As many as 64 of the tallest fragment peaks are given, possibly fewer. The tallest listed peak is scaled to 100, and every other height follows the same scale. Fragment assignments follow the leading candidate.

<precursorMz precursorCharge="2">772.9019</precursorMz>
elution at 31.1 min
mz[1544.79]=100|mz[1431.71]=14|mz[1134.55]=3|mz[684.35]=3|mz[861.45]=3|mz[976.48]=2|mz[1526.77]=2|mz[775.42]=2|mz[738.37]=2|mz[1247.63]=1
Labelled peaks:
y8 861.45
y9 +D 976.48
y11 +SA 1134.55
y12 +I 1247.63
y14 +PS 1431.71
b7 684.35
precursor 1544.79
Call: IPSISADSPGFLANR
Confidence in the match: probable
Modifications: none; Elemental formula: C68H109N19O22; Mass error: -6.6 ppm; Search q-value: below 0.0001; Protein: 3-hydroxybutyryl-CoA dehydrogenase (PDIGIT_LOCUS13492, A0A9W4UST3); Position in protein: 215-229; Order taken from the database: P2-S3, S5-A6, S8-R15

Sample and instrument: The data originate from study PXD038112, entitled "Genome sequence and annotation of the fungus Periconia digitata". The sample derives from Periconia digitata. Experimental condition: strain: Y3 (CNCM I-4278); material: mycelium. For digestion, trypsin was used. The spectra were recorded on timsTOF Pro.